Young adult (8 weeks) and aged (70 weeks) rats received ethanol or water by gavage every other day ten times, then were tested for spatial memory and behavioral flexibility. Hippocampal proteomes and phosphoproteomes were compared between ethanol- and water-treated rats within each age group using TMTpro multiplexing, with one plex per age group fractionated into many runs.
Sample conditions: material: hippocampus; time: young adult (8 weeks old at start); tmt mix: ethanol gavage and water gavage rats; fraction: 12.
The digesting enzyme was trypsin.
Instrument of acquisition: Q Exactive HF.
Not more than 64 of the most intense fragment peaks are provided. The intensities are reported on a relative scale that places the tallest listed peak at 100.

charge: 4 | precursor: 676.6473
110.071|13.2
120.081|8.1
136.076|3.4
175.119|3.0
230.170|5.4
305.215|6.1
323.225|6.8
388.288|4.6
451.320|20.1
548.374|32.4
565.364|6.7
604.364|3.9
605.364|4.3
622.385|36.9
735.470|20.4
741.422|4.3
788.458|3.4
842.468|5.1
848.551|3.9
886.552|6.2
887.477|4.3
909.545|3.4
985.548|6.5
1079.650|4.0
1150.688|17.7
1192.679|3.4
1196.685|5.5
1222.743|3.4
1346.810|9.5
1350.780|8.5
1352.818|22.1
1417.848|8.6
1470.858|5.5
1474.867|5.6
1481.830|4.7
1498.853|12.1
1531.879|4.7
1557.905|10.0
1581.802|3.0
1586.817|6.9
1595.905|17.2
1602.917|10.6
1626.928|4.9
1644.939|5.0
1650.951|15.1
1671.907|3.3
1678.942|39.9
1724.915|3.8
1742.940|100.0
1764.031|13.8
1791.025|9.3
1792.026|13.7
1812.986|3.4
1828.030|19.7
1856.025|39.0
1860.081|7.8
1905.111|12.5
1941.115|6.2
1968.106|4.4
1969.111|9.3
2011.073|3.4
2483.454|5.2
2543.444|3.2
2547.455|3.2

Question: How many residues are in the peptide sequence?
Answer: It has 15 residues.

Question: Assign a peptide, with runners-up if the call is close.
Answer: [+304.2071]-VK[+304.2071]DRDEFPM[+15.9949]ILIGNK[+304.2071] (prob. 99%)

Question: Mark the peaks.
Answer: 451.320 is y1; 565.364 is y2; 622.385 is y3; 735.470 is y4; 848.551 is y5; 1481.830 is y10; 741.422 is y10(2+); 1222.743 is b5; 1498.853 is b7; 1595.905 is b8; 1742.940 is b9; 1856.025 is b10; 1969.111 is b11; 605.364 is y3-NH3; 1417.848 is y10-CH4SO; 1678.942 is b9-CH4SO; 1724.915 is b9-H2O; 1792.026 is b10-CH4SO; 1905.111 is b11-CH4SO; 1470.858 is a7; 1828.030 is a10; 1941.115 is a11; 120.081 is immonium F; 305.215 is cleaved tag

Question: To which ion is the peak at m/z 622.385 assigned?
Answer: For m/z 622.385, the assignment is y3: the last 3 residues (GNK), charge 1+.

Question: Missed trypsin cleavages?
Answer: 2 in total, after K2 and R4.